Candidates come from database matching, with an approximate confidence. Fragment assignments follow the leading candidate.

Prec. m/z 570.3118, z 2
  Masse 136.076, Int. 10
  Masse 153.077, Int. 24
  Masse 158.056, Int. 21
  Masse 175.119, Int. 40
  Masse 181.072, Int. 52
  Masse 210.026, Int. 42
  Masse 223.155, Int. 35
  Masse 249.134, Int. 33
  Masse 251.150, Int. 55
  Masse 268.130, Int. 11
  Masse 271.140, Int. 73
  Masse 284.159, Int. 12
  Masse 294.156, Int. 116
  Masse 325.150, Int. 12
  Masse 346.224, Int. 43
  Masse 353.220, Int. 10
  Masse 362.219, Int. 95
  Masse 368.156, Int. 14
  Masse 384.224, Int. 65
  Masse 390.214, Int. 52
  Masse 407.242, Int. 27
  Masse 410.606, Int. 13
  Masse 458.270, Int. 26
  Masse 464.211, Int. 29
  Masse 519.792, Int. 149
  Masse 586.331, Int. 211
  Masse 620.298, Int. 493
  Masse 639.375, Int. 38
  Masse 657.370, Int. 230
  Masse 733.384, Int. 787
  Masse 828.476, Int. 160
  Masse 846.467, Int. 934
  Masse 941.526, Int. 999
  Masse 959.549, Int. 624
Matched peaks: 175.119 = y1 | 464.211 = y4 | 620.298 = y6 | 733.384 = y7 | 846.467 = y8 | 959.549 = y9 | 181.072 = b1 | 294.156 = b2 | 407.242 = b3 | 153.077 = a1
Peptide candidates:
- (+43.01)-HLLIGVSSDR, 0.90
Molecular formula: C48H82N16O16; Precursor error: -0.4 ppm; Intensity explained: 56%; Bonds covered: 6 of 9; Taxon: Homo sapiens; Precursor neutral mass: 1138.609 Da; Residues the ladder does not order: G5-V6, S7-D9

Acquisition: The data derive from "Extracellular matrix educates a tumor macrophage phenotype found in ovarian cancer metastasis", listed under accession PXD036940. The sample analysed here came from Homo sapiens. Decellularized tissue sections; ECM enriched, solubilized in 8 M urea, reduced, alkylated, Lys-C and trypsin digested; label-free nanoUPLC-MS/MS (Orbitrap), Mascot search. The sample: clinical group: ovarian cancer metastasis; extract: ECM enrichment, urea solubilization, trypsin digest. Digestion of the proteins employed trypsin. The spectra were recorded on Q Exactive.